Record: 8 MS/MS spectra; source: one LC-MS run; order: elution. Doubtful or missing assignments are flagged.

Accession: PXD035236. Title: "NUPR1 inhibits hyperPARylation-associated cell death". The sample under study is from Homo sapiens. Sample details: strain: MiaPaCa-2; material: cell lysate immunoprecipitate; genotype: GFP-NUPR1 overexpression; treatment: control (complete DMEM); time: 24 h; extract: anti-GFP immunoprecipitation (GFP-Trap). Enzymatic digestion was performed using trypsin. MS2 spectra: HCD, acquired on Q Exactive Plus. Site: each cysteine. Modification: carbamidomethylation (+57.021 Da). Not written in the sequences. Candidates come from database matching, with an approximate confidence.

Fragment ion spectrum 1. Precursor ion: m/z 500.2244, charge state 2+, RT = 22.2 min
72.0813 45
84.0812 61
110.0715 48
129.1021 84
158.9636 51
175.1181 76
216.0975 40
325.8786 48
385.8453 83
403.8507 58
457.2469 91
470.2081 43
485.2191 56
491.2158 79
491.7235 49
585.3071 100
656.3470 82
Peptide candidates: no peptide assigned

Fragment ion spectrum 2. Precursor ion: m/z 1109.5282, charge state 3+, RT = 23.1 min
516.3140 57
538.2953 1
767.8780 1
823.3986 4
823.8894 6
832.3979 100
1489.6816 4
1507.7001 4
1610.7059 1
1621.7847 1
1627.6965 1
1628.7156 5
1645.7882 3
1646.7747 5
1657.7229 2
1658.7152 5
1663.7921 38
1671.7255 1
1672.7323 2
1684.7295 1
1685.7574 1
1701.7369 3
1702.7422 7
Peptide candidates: no confident match

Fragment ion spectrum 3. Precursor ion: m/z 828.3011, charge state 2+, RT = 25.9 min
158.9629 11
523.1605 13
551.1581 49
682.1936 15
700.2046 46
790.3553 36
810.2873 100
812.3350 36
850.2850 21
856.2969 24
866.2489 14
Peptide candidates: no reliable match

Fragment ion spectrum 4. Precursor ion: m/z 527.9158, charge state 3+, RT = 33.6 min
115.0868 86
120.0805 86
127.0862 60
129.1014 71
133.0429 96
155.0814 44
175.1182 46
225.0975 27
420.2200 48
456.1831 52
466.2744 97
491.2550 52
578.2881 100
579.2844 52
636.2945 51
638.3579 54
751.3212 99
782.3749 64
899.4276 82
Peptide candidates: no peptide assigned

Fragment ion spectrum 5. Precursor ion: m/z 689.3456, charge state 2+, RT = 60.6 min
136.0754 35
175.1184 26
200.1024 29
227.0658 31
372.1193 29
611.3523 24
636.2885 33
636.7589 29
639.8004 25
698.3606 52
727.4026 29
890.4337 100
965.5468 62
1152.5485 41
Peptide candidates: no peptide assigned

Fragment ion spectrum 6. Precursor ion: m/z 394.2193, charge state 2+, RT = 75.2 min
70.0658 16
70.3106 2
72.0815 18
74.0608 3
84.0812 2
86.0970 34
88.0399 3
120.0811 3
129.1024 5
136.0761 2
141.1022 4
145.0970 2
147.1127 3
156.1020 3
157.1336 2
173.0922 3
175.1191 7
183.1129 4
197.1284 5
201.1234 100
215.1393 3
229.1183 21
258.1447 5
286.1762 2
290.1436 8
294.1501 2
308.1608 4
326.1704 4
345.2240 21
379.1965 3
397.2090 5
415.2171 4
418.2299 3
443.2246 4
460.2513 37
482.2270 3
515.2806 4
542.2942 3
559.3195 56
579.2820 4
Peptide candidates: no reliable match

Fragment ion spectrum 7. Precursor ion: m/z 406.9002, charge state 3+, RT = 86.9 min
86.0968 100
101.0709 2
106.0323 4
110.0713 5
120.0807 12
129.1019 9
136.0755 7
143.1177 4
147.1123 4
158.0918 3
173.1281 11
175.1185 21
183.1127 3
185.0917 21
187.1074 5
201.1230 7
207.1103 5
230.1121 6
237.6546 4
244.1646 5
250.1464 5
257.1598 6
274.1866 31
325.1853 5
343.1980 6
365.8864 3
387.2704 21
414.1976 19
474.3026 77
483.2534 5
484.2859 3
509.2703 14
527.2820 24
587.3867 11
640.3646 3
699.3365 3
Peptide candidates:
- MDVKSALSIVR | probable, 90%
Modifications: none
Fragment matches: 86.0968: imm(L/I); 158.0918: y1-NH3; 173.1281: internal LS-CO; 175.1185: y1; 183.1127: internal LS-H2O; 201.1230: internal LS; 237.6546: y4++; 257.1598: y2-NH3; 274.1866: y2; 343.1980: internal DVK; 387.2704: y3; 474.3026: y4; 587.3867: y5

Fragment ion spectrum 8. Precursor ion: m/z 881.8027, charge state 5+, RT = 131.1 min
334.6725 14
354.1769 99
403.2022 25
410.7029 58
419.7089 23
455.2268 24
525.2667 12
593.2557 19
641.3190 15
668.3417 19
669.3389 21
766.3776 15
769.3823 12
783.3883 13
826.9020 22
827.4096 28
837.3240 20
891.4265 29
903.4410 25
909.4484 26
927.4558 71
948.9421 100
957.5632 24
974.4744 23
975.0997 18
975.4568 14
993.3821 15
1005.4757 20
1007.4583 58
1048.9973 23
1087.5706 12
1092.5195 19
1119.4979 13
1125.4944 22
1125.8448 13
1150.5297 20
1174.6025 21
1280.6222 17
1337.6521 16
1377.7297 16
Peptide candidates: unassigned